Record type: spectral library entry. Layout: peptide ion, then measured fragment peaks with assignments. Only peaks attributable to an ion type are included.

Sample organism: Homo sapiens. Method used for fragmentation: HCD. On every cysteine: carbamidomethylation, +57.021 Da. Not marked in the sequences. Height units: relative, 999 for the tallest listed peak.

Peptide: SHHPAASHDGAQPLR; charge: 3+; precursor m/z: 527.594
ion 110.072: 530 "H immonium" | ion 141.103: 58 "internal PA-CO" |
ion 169.098: 126 "internal PA" | ion 175.119: 136 "y1" |
ion 197.103: 142 "a2" | ion 207.088: 60 "b2-H2O" |
ion 225.099: 999 "b2" | ion 235.120: 216 "internal HP" |
ion 240.135: 75 "internal PAA" | ion 253.093: 29 "internal HD" |
ion 275.126: 22 "internal HH" | ion 327.167: 24 "internal PAAS" |
ion 344.147: 546 "b3-H2O" | ion 362.157: 318 "b3" |
ion 368.228: 94 "y3-NH3" | ion 385.256: 173 "y3" |
ion 411.161: 27 "internal ASHD" | ion 447.233: 185 "y8(2+)" |
ion 452.896: 76 "y13(3+)" | ion 464.226: 86 "internal PAASH" |
ion 490.751: 67 "y9(2+)" | ion 513.316: 64 "y4" |
ion 561.790: 103 "y11(2+)" | ion 579.251: 113 "internal PAASHD" |
ion 584.352: 77 "y5" | ion 598.764: 53 "b12(2+)" |
ion 610.314: 976 "y12(2+)" | ion 641.374: 639 "y6" |
ion 669.838: 321 "y13-H2O(2+)" | ion 678.840: 274 "y13(2+)" |
ion 688.320: 26 "b7" | ion 756.401: 424 "y7" |
ion 893.459: 122 "y8" | ion 980.495: 121 "y9" |
ion 1051.531: 113 "y10" | ion 1122.566: 113 "y11" |
ion 1219.610: 49 "y12"
Confidence: 99%